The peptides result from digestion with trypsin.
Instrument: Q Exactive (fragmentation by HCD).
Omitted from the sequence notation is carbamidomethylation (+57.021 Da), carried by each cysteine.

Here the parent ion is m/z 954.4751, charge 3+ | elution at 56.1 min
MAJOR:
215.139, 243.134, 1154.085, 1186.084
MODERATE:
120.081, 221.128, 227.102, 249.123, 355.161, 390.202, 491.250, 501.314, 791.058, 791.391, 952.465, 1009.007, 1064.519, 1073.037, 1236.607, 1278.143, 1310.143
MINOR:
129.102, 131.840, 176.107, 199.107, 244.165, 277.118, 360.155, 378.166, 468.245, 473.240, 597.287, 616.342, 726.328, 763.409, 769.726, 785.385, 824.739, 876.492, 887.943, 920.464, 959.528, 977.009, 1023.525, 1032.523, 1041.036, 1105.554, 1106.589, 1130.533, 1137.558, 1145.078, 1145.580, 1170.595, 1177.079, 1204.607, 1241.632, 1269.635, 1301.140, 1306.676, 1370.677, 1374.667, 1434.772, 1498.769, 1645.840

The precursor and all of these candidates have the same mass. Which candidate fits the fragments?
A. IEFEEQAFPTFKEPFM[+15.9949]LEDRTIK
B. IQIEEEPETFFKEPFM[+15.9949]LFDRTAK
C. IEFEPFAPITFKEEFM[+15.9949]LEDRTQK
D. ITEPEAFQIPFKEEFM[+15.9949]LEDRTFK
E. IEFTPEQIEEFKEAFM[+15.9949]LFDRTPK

Pick E, IEFTPEQIEEFKEAFM[+15.9949]LFDRTPK.

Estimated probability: 99%
Peak labels:
ion	m/z
y_2	244.17
y_4	501.31
y_5	616.34
y_6	763.41
y_7	876.49
y_8	1023.53
y_9	1170.60
y_10	1241.63
y_11	1370.68
y_12	1498.77
y_13	1645.84
y_14++	887.94
y_15++	952.47
y_16++	1009.01
y_17++	1073.04
y_18++	1137.56
y_19++	1186.08
y_20++	1236.61
y_20+++	824.74
y_21++	1310.14
y_22++	1374.67
b_2	243.13
b_3	390.20
b_4	491.25
y_1-H2O	129.10
y_8-CH4SO	959.53
y_11-CH4SO	1306.68
y_12-CH4SO	1434.77
y_15-CH4SO++	920.46
y_16-CH4SO++	977.01
y_17-CH4SO++	1041.04
y_17-NH3++	1064.52
y_18-CH4SO++	1105.55
y_19-CH4SO++	1154.09
y_19-H2O++	1177.08
y_20-CH4SO++	1204.61
y_21-CH4SO++	1278.14
b_4-H2O	473.24
a_2	215.14
TP internal	199.11
FT-CO internal	221.13
PE internal	227.10
FT internal	249.12
EF internal	277.12
PEQ internal	355.16
EFT-H2O internal	360.16
EFT internal	378.17
PEQI internal	468.25
PEQIE internal	597.29
PEQIEE internal	726.33
Imm-F	120.08